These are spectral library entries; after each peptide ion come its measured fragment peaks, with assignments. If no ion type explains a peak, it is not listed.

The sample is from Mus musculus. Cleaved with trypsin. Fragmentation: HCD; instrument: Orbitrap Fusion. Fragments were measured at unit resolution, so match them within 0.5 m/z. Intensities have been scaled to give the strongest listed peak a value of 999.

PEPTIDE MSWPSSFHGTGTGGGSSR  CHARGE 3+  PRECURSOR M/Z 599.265
157.05 (102) "y1-H2O"
158.96 (633) "imm(W)"
175.05 (112) "y1"
191.10 (87) "a2"
219.09 (45) "b2"
387.12 (103) "b3-H2O"
463.23 (40) "y5"
487.19 (125) "y11 2+"
647.80 (102) "y14 2+"
696.38 (999) "y15 2+"
789.52 (96) "y16 2+"
832.79 (45) "y17 2+"
836.37 (246) "y10"
837.32 (71) "y10 13C"
973.43 (176) "y11"
974.47 (36) "y11 13C"
1207.54 (32) "y13"
1294.61 (28) "y14"
1295.57 (20) "y14 13C"
How sure: almost certain, 99%

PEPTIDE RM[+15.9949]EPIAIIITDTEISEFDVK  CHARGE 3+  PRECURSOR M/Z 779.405
129.13 (182) "a1 or y1-H2O"
147.05 (200) "y1"
217.11 (143) "b3 2+"
357.78 (160) "b6 2+"
361.22 (150) "y3"
470.81 (329) "b8 2+"
527.46 (131) "b9 2+"
637.35 (125) "y5"
643.30 (120) "b5"
714.28 (547) "b6"
715.27 (214) "b6 13C"
724.41 (285) "y6"
827.38 (999) "b7"
828.42 (386) "b7 13C"
837.44 (247) "y7"
838.48 (152) "y7 13C"
940.54 (528) "b8"
941.42 (297) "b8 13C"
966.54 (289) "y8"
1053.55 (230) "b9"
1067.70 (241) "y9"
1182.54 (354) "y10"
1183.46 (157) "y10 13C"
1283.61 (400) "y11"
1284.66 (298) "y11 13C"
1396.67 (167) "y12"
How sure: almost certain, 99%

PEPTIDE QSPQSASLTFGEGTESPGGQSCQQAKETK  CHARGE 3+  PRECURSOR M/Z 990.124
188.18 (89) "a2"
216.07 (119) "b2"
248.39 (220) "y2"
313.02 (102) "b3"
681.67 (619) "y13 2+"
696.37 (101) "b14 2+"
724.95 (191) "y14 2+"
789.75 (102) "y15 2+"
832.29 (103) "y7"
868.45 (97) "y17 2+"
918.70 (999) "y27 3+"
984.43 (570) "p-H2O 3+"
1035.29 (184) "y20 2+"
1085.86 (129) "y21 2+"
1086.47 (115) "b11-H2O"
1142.15 (134) "y22 2+"
1185.67 (424) "y23 2+"
1221.09 (252) "y24 2+"
1264.86 (145) "y25 2+"
1377.38 (327) "y27 2+"
How sure: almost certain, 99%